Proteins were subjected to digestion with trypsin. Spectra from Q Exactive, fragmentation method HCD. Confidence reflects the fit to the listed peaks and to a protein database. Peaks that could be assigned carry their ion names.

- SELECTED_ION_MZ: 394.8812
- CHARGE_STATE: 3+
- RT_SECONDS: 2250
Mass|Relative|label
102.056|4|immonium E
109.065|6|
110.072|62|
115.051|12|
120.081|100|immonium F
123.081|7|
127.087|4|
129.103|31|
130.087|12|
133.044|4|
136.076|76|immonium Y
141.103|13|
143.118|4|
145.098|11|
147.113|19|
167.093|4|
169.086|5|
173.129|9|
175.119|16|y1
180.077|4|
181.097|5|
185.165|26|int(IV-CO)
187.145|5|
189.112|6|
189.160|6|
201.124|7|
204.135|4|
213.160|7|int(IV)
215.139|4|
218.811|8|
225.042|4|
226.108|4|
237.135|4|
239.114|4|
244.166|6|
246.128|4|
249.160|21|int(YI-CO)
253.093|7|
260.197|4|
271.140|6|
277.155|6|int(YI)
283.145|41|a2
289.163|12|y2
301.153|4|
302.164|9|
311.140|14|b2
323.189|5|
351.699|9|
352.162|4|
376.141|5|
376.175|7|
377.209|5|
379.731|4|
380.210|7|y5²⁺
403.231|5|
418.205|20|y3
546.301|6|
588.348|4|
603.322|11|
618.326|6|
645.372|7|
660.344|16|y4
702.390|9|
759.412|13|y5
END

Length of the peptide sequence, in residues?
Its length is 8 residues.

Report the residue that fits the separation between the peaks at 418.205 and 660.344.
Difference 242.139, in line with lysine (K) with a diglycine remnant of ubiquitin (residue mass 242.138).

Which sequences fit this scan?
FYIVK(+114.04)ENR 0.99

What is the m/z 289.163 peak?
The m/z 289.163 peak is y2, meaning the last 2 residues (NR), charge 1+.

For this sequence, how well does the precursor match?
Against the calculated m/z of 394.8804, the error is +2.1 ppm.